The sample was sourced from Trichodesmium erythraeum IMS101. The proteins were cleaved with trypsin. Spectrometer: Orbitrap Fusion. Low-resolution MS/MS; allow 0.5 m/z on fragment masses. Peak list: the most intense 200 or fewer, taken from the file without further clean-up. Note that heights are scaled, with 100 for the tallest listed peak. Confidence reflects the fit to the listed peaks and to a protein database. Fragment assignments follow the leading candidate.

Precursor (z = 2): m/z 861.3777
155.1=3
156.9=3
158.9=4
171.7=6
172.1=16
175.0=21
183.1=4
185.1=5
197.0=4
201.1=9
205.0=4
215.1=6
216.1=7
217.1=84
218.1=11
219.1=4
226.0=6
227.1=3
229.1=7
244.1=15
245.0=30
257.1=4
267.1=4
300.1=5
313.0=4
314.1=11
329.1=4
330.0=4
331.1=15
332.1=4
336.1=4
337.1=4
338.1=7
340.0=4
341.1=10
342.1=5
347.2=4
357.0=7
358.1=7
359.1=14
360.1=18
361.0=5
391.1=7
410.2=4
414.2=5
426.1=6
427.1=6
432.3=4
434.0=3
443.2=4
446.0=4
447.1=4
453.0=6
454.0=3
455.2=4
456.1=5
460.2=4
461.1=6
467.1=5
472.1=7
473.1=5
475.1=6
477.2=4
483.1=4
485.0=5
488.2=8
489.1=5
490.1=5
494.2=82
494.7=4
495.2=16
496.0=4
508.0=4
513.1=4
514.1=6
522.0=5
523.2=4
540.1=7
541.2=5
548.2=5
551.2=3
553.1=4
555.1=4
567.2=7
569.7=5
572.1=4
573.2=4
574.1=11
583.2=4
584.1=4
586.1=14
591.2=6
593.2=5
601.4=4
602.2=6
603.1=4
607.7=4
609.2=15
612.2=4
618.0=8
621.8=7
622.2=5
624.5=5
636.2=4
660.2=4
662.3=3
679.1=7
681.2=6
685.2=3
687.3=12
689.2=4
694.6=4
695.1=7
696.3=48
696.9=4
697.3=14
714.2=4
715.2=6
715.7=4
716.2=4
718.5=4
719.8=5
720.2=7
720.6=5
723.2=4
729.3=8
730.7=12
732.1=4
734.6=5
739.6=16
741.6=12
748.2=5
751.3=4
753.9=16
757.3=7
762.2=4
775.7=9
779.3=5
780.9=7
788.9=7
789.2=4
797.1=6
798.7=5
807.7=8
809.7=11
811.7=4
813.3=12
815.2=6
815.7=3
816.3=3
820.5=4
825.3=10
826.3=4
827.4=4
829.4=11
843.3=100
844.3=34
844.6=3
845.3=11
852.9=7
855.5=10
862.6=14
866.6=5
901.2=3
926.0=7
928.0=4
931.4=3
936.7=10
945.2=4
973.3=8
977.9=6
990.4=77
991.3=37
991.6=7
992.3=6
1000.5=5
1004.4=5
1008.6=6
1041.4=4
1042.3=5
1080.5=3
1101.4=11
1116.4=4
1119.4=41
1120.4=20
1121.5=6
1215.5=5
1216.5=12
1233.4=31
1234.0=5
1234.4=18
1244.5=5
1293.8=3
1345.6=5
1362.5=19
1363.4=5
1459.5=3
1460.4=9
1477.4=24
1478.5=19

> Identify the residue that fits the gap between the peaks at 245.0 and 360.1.
Subtraction gives 115.1, which matches the residue mass of aspartate (D) (115.0).

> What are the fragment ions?
mz,ion
843.3,y(7)
217.1,a(2)
494.2,y(4)
990.4,y(8)
696.3,y(6)
1119.4,y(9)
991.3,y(8)+i
844.3,y(7)+i
1233.4,y(10)
245.0,b(2)
1477.4,y(12)
175.0,y(1)
1120.4,y(9)+i
1478.5,y(12)+i
1362.5,y(11)
360.1,b(3)
739.6,y(12)(2+)
609.2,y(5)
331.1,y(3)
586.1,b(5)-NH3
1216.5,y(10)-NH3
1101.4,y(9)-H2O
314.1,y(3)-NH3
825.3,y(7)-H2O
591.2,y(5)-H2O
715.2,b(6)-NH3
461.1,a(4)
361.0,b(3)+i
1215.5,y(10)-H2O
714.2,b(6)-H2O
477.2,y(4)-NH3
1459.5,y(12)-H2O

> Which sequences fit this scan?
{"MLDENEFFSDYGVR": "very high, 99%"}

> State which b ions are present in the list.
b2 and b3.

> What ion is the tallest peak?
That's y(7) at m/z 843.3, in other words the last 7 residues (FSDYGVR), charge 1+.